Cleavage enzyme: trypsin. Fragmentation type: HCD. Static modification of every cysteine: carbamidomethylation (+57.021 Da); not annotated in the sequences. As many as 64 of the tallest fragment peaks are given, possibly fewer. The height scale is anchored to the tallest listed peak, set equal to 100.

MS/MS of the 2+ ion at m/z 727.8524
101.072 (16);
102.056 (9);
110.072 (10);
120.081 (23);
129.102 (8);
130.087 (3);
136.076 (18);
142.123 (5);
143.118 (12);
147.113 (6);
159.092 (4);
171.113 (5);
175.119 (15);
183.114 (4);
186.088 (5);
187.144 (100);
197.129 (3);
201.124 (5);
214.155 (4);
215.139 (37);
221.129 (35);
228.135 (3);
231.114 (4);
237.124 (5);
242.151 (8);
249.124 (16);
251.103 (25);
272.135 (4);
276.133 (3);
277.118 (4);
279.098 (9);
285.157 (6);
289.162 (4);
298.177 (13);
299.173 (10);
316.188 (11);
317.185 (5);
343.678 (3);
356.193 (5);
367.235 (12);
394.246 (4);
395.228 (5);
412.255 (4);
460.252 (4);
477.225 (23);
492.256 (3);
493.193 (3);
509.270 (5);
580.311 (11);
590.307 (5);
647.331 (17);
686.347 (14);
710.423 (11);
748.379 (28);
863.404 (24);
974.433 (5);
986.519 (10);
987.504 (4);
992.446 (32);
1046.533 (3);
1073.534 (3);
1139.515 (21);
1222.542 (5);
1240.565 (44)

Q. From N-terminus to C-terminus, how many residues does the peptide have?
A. It has 13 residues.

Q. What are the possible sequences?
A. TITFEDTGIGMNR
Confidence in the match: confident, 99%
Other possibilities: none

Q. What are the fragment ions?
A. a2 at 187.144, y11 at 1240.565, b2 at 215.139, int. TF-CO at 221.129, y9 at 992.446, y7 at 748.379, y8 at 863.404, y4 at 477.225, Imm-F at 120.081, y10 at 1139.515, y6 at 647.331, int. TF at 249.124, y1 at 175.119, b3-H2O at 298.177, int. GI-CO at 143.118, b3 at 316.188, Imm-E at 102.056, y9-H2O at 974.433, y5 at 590.307, int. GI at 171.113, y2-NH3 at 272.135, y2 at 289.162, int. TF-H2O at 231.114, int. FE at 277.118, int. GIG at 228.135, b2-H2O at 197.129, int. TFED at 493.193

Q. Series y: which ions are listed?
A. y1, y2, y4, y5, y6, y7, y8, y9, y10 and y11.

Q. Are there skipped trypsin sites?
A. None.

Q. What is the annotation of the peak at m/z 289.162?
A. The m/z 289.162 peak is y2, meaning the last 2 residues (NR), charge 1+.

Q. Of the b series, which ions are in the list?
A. b2 and b3.